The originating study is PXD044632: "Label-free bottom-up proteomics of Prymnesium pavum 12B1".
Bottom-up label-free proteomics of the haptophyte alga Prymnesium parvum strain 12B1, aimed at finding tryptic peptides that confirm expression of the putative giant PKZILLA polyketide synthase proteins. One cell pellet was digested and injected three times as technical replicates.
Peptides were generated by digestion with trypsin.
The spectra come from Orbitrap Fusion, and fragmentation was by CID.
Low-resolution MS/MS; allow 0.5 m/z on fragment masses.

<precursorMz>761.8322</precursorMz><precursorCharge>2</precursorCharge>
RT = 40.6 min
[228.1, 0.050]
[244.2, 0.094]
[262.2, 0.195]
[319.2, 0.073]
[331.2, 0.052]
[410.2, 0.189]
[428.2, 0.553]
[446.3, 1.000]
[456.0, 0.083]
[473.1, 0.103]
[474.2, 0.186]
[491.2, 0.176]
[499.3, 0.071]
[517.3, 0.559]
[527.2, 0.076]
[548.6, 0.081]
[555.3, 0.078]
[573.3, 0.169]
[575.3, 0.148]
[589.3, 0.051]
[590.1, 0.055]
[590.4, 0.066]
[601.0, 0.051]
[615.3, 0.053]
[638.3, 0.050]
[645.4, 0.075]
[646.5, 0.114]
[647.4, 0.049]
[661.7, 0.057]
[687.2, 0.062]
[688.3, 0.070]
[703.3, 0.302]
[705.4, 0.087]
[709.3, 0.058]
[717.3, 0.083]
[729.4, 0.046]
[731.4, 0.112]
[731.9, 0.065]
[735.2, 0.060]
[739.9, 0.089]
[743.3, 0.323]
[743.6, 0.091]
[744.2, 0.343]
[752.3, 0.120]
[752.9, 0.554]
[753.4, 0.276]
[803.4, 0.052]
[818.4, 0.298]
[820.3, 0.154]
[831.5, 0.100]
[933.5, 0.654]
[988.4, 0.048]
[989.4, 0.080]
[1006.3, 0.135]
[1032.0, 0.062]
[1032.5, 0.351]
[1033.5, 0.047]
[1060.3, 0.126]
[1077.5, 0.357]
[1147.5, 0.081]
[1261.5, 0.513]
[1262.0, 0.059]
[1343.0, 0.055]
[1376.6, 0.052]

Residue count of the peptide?
Residues: 15.

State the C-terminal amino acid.
Lysine (K).

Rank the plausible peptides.
FNGGDVDDGEAPTTK 0.99

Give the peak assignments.
244.2 is b2-18 | 262.2 is b2 | 319.2 is b3 | 331.2 is y3-18 | 410.2 is y8(2+) | 428.2 is y4-18 | 446.3 is y4 | 473.1 is b5-18 | 474.2 is b5-17 | 491.2 is b5 | 499.3 is y5-18 | 517.3 is y5 | 573.3 is b6-17 | 590.4 is b6 | 646.5 is y6 | 647.4 is y6+i | 687.2 is b7-18 | 703.3 is y7 | 705.4 is b7 | 752.9 is parent-18(2+) | 803.4 is b8-17 | 818.4 is y8 | 820.3 is b8 | 933.5 is y9 | 988.4 is b10-18 | 989.4 is b10-17 | 1006.3 is b10 | 1032.5 is y10 | 1033.5 is y10+i | 1077.5 is b11 | 1147.5 is y11 | 1261.5 is y13 | 1376.6 is b14

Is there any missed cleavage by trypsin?
None present.

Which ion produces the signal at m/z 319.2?
m/z 319.2 is labelled b3, which refers to the first 3 residues (FNG), charge 1+.

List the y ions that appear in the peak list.
y4, y5, y6, y7, y8, y9, y10, y11 and y13.

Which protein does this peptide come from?
Uncharacterized protein (AB1Y20_009071, A0AB34K0J5), residues 144 to 158.